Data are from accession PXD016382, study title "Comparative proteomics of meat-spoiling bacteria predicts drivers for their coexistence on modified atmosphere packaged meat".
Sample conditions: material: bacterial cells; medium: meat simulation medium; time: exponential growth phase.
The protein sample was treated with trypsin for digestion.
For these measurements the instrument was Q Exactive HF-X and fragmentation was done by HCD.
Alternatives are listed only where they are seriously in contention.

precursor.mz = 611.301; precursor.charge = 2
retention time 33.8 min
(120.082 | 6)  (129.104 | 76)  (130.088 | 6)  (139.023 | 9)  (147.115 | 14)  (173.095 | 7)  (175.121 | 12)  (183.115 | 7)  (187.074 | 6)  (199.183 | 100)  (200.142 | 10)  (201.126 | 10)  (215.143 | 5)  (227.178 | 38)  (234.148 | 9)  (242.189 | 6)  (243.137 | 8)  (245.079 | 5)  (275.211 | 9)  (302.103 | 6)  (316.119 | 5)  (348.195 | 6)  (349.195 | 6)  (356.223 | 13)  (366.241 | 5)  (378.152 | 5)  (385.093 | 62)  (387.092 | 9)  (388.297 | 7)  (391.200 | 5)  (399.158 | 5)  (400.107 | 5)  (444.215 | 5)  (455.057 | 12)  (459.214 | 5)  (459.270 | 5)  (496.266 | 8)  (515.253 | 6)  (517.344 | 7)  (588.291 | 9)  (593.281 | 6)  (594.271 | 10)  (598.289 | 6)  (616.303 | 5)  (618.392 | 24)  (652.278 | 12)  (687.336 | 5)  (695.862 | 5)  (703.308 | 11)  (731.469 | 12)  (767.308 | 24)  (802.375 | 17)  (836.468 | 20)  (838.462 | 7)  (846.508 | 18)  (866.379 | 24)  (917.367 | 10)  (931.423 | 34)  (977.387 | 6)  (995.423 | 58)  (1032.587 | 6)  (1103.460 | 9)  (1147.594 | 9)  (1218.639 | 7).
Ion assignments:
175.12  y(1)+
199.18  a(2)+
227.18  b(2)+
356.22  b(3)+
391.20  y(3)+
652.28  y(5)+
703.31  y(6)-CH4SO+
767.31  y(6)+
802.38  y(7)-CH4SO+
866.38  y(7)+
931.42  y(8)-CH4SO+
995.42  y(8)+
Proposed sequence: LIEVDNM(ox)SER
Confidence in the match: 99%
Modified residues: oxidation on M7; Chemical formula: C49H84N14O20S; Calculated mass: 1220.5707 Da; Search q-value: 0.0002; Protein match: Cytokinin riboside 5'-monophosphate phosphoribohydrolase (KII88_09470, A0AB35G2E7); Residues: 83-92; Protein's organism: Leuconostoc gelidum